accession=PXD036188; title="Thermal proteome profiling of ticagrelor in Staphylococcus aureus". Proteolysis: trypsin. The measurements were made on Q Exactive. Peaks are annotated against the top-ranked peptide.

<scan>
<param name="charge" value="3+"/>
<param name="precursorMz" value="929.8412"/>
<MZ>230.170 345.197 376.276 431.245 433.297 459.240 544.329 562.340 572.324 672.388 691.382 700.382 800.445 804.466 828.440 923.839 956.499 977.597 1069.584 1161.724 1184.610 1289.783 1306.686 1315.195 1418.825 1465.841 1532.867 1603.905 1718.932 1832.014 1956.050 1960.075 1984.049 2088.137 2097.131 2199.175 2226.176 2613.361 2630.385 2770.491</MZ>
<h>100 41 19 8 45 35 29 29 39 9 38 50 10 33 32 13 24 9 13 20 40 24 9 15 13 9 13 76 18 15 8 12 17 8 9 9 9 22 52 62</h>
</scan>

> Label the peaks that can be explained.
ion	m/z
intact tag	230.170
b1	345.197
y1	376.276
a2	431.245
y2	433.297
b2	459.240
a3	544.329
y3	562.340
b3	572.324
a4	672.388
y4	691.382
b4	700.382
a5	800.445
y5	804.466
b5	828.440
precursor-H2O 3+	923.839
b6	956.499
b7	1069.584
y6	1161.724
b8	1184.610
y7	1289.783
y8	1418.825
y9	1532.867
y10	1603.905
y11	1718.932
y12	1832.014
a13	1956.050
y13	1960.075
b13	1984.049
y14	2088.137
b14	2097.131
y15-NH3	2199.175
b15	2226.176

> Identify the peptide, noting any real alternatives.
(tmt)-DNLQQQLDANEQK(tmt)IEEGK(tmt)
Estimated confidence: confident, 99%

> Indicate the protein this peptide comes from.
Aminoacyltransferase FemA (femA, P0A0A5), residues 284 to 301 (not unique: other genes encoding it, 2).

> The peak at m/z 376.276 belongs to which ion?
m/z 376.276 represents y1, namely the last residue (K), charge 1+.

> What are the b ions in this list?
b1, b2, b3, b4, b5, b6, b7, b8, b13, b14 and b15.